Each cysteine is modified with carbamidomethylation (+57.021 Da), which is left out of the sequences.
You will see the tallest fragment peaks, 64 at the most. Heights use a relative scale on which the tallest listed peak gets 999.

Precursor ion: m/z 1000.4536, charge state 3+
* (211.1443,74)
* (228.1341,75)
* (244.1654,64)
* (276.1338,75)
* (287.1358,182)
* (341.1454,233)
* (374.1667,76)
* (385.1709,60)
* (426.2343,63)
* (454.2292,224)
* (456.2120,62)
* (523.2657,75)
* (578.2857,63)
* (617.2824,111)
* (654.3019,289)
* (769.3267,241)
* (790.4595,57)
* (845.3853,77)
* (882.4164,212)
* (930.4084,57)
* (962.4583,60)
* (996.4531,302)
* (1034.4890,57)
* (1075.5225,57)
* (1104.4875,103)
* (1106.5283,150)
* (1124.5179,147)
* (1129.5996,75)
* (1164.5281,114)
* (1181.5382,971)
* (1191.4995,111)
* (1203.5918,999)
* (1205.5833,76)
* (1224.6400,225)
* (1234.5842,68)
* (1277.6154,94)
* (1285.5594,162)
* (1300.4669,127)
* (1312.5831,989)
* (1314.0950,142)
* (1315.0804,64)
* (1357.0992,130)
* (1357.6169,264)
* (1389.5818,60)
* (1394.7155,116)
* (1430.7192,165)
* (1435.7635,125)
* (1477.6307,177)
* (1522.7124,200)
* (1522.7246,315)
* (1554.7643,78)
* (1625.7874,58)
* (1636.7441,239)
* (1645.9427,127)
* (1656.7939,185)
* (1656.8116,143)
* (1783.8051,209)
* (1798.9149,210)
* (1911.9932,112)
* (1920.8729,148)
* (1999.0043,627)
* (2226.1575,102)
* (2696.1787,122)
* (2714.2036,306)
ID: TGQSGSDDIAFHFNPLMGQNLDMNSFR
P(correct): 99%
Error: +1.7 ppm
Intensity explained: 44%
Observed mass: 2998.339 Da
Order taken from the database: T1-Q3, G5-A10, P15-L16, N24-R27
Assignments: 211.1443 PL internal | 228.1341 NL internal | 287.1358 b3 | 374.1667 b4 | 385.1709 y6++ | 523.2657 y4 | 654.3019 y5 | 769.3267 y6 | 882.4164 y7 | 996.4531 y8 | 1034.4890 y17++ | 1124.5179 y9 | 1164.5281 y10-NH3 | 1181.5382 y10 | 1312.5831 y11 | 1357.0992 y24++ | 1477.6307 b14 | 1522.7124 y13 | 1636.7441 y14 | 1783.8051 y15 | 1920.8729 y16 | 2696.1787 y24-NH3

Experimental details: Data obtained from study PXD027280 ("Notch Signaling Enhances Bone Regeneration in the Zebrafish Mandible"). The sample was prepared from Danio rerio. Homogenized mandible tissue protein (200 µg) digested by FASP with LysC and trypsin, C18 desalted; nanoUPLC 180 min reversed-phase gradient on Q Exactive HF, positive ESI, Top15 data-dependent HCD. Recorded for this sample: material: regenerating mandible tissue. Enzyme: trypsin. The peptides were measured on Q Exactive HF. Charge deconvolution was applied to those fragments whose charge was readable.